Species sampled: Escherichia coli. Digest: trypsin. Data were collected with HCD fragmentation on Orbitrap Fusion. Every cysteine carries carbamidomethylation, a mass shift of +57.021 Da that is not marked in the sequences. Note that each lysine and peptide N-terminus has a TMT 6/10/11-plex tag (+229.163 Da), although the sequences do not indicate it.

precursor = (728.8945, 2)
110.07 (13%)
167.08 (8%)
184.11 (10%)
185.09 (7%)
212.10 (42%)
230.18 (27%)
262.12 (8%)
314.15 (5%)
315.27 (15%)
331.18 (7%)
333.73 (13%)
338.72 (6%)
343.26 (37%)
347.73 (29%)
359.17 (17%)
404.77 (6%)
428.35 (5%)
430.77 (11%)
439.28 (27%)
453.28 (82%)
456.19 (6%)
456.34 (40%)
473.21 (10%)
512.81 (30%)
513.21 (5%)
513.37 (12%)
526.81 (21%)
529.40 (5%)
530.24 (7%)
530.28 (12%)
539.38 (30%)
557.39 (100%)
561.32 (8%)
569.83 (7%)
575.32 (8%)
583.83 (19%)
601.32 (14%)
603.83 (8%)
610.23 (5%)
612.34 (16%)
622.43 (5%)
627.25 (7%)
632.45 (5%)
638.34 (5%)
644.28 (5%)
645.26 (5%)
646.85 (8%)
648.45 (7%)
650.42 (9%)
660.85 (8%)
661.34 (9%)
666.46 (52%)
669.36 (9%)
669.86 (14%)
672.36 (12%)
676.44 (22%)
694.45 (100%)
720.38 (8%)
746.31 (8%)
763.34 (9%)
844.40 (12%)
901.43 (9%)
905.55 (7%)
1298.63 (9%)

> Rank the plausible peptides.
IITHPNFNGNT (99%)

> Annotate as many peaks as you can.
  110.07 immonium H
  184.11 internal PN-CO
  212.10 internal PN
  262.12 internal NF
  315.27 a1
  343.26 b1
  359.17 internal PNF
  428.35 a2
  453.28 b6^2+
  456.34 b2
  473.21 internal PNFN
  526.81 b7^2+
  529.40 a3
  530.24 internal PNFNG
  539.38 b3-H2O
  557.39 b3
  575.32 b8-NH3^2+
  583.83 b8^2+
  603.83 b9-NH3^2+
  612.34 b9^2+
  660.85 b10-NH3^2+
  666.46 a4
  669.36 b10^2+
  676.44 b4-H2O
  694.45 b4
  720.38 precursor-NH3^2+
  746.31 y7-NH3
  763.34 y7
  905.55 b6